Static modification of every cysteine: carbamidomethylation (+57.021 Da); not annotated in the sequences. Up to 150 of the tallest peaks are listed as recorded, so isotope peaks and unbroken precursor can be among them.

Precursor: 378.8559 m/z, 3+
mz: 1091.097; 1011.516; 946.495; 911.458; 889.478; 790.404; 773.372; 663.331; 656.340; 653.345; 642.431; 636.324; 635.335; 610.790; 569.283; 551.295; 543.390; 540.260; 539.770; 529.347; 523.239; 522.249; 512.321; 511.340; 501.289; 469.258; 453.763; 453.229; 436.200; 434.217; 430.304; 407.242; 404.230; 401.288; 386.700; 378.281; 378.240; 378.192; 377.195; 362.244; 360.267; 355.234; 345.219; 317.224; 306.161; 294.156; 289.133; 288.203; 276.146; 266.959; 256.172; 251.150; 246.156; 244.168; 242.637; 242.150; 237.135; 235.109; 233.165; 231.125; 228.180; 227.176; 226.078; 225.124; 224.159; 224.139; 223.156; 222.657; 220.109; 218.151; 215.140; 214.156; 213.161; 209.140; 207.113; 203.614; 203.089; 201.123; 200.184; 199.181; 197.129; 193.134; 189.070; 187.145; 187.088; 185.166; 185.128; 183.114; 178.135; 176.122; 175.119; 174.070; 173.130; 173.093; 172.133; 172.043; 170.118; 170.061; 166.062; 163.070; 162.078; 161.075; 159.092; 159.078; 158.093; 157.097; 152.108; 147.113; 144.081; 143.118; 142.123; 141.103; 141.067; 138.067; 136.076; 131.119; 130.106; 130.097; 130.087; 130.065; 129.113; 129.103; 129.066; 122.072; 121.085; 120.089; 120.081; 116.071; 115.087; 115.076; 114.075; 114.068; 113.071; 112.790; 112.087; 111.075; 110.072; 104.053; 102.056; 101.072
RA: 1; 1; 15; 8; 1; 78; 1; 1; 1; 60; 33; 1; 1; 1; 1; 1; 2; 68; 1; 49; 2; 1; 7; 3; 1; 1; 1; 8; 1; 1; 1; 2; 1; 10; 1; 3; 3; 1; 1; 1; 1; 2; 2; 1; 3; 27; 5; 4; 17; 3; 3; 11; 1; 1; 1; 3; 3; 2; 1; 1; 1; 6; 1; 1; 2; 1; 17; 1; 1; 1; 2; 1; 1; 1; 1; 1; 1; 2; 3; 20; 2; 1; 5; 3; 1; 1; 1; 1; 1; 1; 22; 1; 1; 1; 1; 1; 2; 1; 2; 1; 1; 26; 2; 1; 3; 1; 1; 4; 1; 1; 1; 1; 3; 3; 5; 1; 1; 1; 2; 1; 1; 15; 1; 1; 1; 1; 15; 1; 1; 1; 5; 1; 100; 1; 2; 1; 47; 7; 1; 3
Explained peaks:
175.119 y1 +R
306.161 y2 +M
453.229 y3 +F
540.260 y4 +S
653.345 y5 +I
790.404 y6 +H
889.478 y7 +V
946.495 y8 +G
189.070 b2 +GM
158.093 y1-17
289.133 y2-17
436.200 y3-17
522.249 y4-18
523.239 y4-17
635.335 y5-18
636.324 y5-17
773.372 y6-17
386.700 y6-18^2+
161.075 a2
129.103 int GV-28
157.097 int GV
173.130 int IS-28
183.114 int IS-18
201.123 int IS
207.113 int SF-28
209.140 int VH-28
223.156 int HI-28
235.109 int SF
237.135 int VH
251.150 int HI
294.156 int GVH
407.242 int GVHI
104.053 Imm-M
110.072 Imm-H
112.087 Imm-R-17
120.081 Imm-F
129.113 Imm-R
111.075 Imm-H isotope
121.085 Imm-F isotope
162.078 a2 isotope
176.122 y1 isotope
224.159 int HI-28 isotope
Interpretation: GMGVHISFMR
Chance of being right: 0.99
Modified residues: none
Intensity explained: 56%
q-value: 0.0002
Protein: ADP-ribosylation factor GTPase activating protein, putative (Tb09.244.2540, Q38CW4)
Location: 57-66
Precursor neutral mass: 1133.546 Da
Stretches of unproven order: G1-M2

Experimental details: This sample is of Trypanosoma brucei origin. The sample: material: cells; time: bloodstream form. Proteolytic enzyme: trypsin. Analysis was carried out on Q Exactive. Charge deconvolution was applied to those fragments whose charge was readable.